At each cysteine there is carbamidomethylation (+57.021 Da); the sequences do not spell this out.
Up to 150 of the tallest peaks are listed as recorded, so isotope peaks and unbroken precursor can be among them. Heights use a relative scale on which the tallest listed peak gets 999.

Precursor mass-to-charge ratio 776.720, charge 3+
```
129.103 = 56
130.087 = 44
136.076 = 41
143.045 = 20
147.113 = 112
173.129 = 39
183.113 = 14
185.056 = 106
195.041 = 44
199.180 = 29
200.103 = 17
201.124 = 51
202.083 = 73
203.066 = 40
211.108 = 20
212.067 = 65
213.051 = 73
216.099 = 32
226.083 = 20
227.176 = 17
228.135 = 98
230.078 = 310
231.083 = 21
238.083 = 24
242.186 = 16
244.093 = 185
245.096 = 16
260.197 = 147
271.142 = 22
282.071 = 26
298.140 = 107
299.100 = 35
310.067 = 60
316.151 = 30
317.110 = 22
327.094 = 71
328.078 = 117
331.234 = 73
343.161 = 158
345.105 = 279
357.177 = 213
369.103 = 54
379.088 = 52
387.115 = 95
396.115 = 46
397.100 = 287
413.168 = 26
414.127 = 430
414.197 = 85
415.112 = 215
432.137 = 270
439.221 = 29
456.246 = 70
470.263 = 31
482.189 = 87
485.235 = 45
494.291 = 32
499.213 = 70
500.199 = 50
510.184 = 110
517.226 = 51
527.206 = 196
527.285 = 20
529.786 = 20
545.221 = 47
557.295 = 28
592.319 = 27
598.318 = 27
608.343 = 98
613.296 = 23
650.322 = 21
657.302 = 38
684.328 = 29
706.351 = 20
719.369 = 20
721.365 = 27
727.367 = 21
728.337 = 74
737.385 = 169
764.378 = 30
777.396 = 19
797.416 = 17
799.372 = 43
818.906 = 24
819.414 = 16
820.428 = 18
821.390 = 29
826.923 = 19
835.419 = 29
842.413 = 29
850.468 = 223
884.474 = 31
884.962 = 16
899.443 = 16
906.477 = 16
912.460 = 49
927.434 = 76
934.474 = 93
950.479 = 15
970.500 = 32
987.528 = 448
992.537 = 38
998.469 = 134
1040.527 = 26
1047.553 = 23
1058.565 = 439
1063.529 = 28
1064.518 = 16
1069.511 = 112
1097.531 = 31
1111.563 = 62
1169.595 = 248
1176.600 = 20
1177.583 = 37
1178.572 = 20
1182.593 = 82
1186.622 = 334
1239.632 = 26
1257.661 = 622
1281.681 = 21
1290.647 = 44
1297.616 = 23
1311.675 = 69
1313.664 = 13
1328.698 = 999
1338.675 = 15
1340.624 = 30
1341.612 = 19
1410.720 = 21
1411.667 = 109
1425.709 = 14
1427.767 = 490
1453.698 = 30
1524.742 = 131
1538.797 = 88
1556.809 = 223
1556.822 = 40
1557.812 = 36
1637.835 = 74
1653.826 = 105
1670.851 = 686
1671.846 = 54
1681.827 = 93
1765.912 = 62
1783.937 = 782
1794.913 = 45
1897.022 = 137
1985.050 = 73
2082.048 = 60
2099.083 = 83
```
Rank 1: DNDSIINEVAAQAHLENYALK
P(correct): 99%
Other possibilities: none close
Elemental formula: C100H158N28O36
Bonds covered: 18 of 20
From protein: Vacuolar protein sorting-associated protein VTA1 homolog (LOC113495053, A0A7E5VMA0)
Location: 75-95
Precursor neutral mass: 2327.138 Da
Order taken from the database: D1-N2, N17-Y18
Explained peaks: 147.113 [y1+] | 260.197 [y2+] | 331.234 [y3+] | 608.343 [y5+] | 737.385 [y6+] | 850.468 [y7+] | 987.528 [y8+] | 1058.565 [y9+] | 529.786 [y9++] | 1186.622 [y10+] | 1257.661 [y11+] | 1328.698 [y12+] | 1427.767 [y13+] | 1556.809 [y14+] | 1670.851 [y15+] | 1783.937 [y16+] | 1897.022 [y17+] | 992.537 [y18++] | 2099.083 [y19+] | 230.078 [b2+] | 345.105 [b3+] | 432.137 [b4+] | 545.221 [b5+] | 129.103 [y1-H2O+] | 130.087 [y1-NH3+] | 242.186 [y2-H2O+] | 719.369 [y6-H2O+] | 970.500 [y8-NH3+] | 1169.595 [y10-NH3+] | 1311.675 [y12-NH3+] | 1538.797 [y14-H2O+] | 1653.826 [y15-NH3+] | 826.923 [y15-H2O++] | 1765.912 [y16-H2O+] | 2082.048 [y19-NH3+] | 212.067 [b2-H2O+] | 213.051 [b2-NH3+] | 327.094 [b3-H2O+] | 328.078 [b3-NH3+] | 414.127 [b4-H2O+] | 415.112 [b4-NH3+] | 527.206 [b5-H2O+] | 202.083 [a2+] | 317.110 [a3+] | 517.226 [a5+] | 173.129 [int. SI-CO] | 183.113 [int. SI-H2O] | 185.056 [int. DS-H2O] | 199.180 [int. II-CO] | 200.103 [int. AQ] | 201.124 [int. SI] | 203.066 [int. DS] | 216.099 [int. NE-CO] | 226.083 [int. NE-H2O] | 227.176 [int. II] | 228.135 [int. IN] | 244.093 [int. NE] | 271.142 [int. AAQ] | 298.140 [int. DSI-H2O] | 316.151 [int. DSI] | 343.161 [int. NEV] | 357.177 [int. INE] | 414.197 [int. NEVA] | 456.246 [int. INEV] | 470.263 [int. IINE] | 136.076 [immonium Y] | 231.083 [b2+ M+1] | 245.096 [int. NE M+1] | 1557.812 [y14+ M+1] | 1671.846 [y15+ M+1]

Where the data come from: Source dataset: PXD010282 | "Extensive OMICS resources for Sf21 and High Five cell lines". Species in the dataset: Spodoptera frugiperda and Trichoplusia ni. Experimental condition: strain: High Five; material: cells; extract: tryptic peptides, high pH reversed-phase prefractionated; method: MaxQuant Andromeda peak list, HCD FTMS. Proteins were subjected to digestion with trypsin. Processing: isotope clusters collapsed and converted to charge 1; other peaks left as measured.